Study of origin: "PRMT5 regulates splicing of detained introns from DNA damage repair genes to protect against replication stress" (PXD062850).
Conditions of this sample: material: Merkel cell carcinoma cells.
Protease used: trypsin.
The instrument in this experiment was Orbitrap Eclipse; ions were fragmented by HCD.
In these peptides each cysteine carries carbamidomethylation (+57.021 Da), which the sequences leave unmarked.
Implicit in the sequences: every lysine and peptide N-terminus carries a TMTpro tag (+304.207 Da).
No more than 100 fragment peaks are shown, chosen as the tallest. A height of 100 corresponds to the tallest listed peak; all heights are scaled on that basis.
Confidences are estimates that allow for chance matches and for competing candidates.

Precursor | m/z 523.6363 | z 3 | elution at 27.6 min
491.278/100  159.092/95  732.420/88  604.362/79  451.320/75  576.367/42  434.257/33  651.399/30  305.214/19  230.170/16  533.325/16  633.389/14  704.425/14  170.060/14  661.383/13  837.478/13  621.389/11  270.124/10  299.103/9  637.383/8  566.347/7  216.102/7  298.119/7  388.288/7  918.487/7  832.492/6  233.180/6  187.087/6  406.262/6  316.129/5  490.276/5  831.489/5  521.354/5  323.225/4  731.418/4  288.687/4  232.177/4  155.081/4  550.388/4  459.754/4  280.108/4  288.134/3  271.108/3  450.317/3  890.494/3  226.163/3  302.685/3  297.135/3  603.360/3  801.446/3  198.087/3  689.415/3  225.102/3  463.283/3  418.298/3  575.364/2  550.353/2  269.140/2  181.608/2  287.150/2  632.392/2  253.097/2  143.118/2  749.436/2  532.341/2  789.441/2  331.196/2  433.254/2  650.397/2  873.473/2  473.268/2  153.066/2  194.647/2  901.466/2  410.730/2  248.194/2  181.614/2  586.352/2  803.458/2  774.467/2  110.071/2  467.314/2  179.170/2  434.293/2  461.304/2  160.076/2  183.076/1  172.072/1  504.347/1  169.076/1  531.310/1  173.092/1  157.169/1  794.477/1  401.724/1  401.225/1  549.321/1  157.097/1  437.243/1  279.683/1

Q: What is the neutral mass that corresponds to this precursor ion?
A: Evaluating 3 × (m/z − 1.00728) gives 1567.887 Da.

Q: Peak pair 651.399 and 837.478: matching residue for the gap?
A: The observed gap, 186.079, agrees with the residue mass of tryptophan (W), 186.079.

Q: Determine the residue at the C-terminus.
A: K (lysine).

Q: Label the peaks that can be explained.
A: immonium W at 159.092; y1^2 at 226.163; internal WE-CO at 288.134; internal WE-H2O at 298.119; cleaved tag at 305.214; internal WE at 316.129; a1 at 406.262; y4-NH3^2 at 410.730; b1 at 434.257; y1-NH3 at 434.293; y1 at 451.320; a2 at 463.283; b2-H2O at 473.268; b2 at 491.278; y2-H2O at 504.347; a3 at 576.367; b3-H2O at 586.352; b3 at 604.362; y3-H2O at 633.389; y3 at 651.399; a4 at 704.425; b4 at 732.420; y4 at 837.478; b5-NH3 at 901.466

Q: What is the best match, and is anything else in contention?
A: EGIQWEAK (confidence 0.99)

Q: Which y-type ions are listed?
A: y1, y3 and y4.